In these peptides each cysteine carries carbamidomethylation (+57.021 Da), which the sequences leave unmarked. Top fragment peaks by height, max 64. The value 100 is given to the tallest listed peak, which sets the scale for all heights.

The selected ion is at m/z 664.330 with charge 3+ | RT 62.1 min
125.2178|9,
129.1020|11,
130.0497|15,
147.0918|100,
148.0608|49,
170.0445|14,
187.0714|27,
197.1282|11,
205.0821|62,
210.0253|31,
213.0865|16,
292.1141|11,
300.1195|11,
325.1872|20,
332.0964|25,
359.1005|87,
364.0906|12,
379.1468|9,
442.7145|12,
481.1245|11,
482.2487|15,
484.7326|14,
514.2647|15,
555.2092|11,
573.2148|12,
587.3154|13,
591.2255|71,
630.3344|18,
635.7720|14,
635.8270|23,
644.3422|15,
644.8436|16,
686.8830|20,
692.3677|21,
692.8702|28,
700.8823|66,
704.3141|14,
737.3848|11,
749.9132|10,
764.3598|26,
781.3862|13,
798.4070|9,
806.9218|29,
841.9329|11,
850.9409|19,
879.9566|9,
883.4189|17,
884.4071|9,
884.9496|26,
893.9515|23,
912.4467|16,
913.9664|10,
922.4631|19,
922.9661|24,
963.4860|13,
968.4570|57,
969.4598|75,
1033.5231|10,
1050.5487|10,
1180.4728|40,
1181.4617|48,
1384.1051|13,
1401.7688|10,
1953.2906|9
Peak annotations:
148.0608: y1 +E
205.0821: y2 +G
292.1141: y3 +S
379.1468: y4 +S
591.2255: y6 +PD
704.3141: y7 +L
514.2647: b4
764.3598: b6 +SY
963.4860: b8 +KA
482.2487: b8++
587.3154: b10++ +PI
644.3422: b11++ +N
700.8823: b12++ +L
806.9218: b14++ +PD
893.9515: b16++ +SS
922.4631: b17++ +G
130.0497: y1-H2O
187.0714: y2-H2O
573.2148: y6-H2O
635.8270: b11-NH3++
692.3677: b12-NH3++
798.4070: b14-NH3++
841.9329: b15-NH3++
884.9496: b16-H2O++
213.0865: int PD
300.1195: int PDS
325.1872: int PIN
644.8436: b11++ iso1
692.8702: b12-NH3++ iso1
922.9661: b17++ iso1
Putative peptide: RIEDSYKAPINLPDSSGE (confidence 99%)
Formula: C85H135N23O32 | Intensity explained: 47% | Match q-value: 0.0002 | Source protein: Desulforedoxin (cbdbA1720, A0A916KNI8) | Residues: 38-55 | Species: Dehalococcoides mccartyi | Precursor neutral mass: 1989.968 Da

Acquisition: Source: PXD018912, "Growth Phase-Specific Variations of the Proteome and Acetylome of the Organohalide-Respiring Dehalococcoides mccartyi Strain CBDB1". The sample was sourced from Dehalococcoides mccartyi CBDB1. Sample conditions: strain: CBDB1; material: cells; medium: carbonate-buffered synthetic medium with acetate, hydrogen and 1,2,3-trichlorobenzene. Peptides were generated by digestion with trypsin.